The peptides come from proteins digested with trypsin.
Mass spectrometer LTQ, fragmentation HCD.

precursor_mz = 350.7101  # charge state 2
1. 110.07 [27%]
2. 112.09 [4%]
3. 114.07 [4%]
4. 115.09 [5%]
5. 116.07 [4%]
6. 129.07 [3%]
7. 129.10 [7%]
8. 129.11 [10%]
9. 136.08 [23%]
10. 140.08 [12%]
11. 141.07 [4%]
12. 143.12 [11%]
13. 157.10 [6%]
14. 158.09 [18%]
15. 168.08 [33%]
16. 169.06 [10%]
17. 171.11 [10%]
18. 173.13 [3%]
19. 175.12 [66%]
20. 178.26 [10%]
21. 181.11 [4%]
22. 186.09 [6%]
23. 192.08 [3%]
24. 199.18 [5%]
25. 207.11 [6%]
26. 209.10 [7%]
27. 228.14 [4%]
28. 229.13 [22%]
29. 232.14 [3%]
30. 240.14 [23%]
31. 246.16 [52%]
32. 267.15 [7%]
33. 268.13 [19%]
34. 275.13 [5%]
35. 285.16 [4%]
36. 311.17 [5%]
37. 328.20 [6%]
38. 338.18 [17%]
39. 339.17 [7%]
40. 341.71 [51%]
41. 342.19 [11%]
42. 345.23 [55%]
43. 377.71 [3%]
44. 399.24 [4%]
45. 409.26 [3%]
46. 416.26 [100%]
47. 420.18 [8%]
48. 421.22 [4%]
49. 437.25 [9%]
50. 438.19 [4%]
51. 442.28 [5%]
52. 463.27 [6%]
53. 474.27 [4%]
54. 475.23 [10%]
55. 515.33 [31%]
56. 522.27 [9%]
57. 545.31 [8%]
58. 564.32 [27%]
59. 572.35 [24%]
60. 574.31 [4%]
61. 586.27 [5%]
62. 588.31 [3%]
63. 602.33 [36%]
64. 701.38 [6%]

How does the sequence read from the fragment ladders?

In neutral form, the 2+ precursor at m/z 350.7101 has a mass of 699.406 Da.

Take water plus a proton (19.018) as the start and read the y series from the C-terminus:
y1 175.12: +156.10 = R
y2 246.16: +71.04 = A
y3 345.23: +99.07 = V
y4 416.26: +71.03 = A
y5 515.33: +99.07 = V
y6 572.35: +57.02 = G
How far from the last y ion to MH+? 128.06 = Q

b series, reading in from the N-terminus, initial value a proton (1.007):
b2 186.09: +185.08 = a gap consistent with A + N, or G + Q
b3 285.16: +99.07 = V

The spectrum is assigned to QGVAVAR, calculated mass 699.403 Da.

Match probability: 0.99
What each peak is: imm. R-NH3 (112.09) | internal GV-CO (129.10) | internal VA-CO (143.12) | internal GV (157.10) | a2 (158.09) | b2-H2O (168.08) | b2-NH3 (169.06) | internal VA (171.11) | y1 (175.12) | b2 (186.09) | internal GVA (228.14) | y2-NH3 (229.13) | y2 (246.16) | b3-H2O (267.15) | b3-NH3 (268.13) | b3 (285.16) | y3-NH3 (328.20) | b4-H2O (338.18) | b4-NH3 (339.17) | p-H2O++ (341.71) | y3 (345.23) | y4-NH3 (399.24) | y4 (416.26) | b5-H2O (437.25) | y5 (515.33) | y6 (572.35)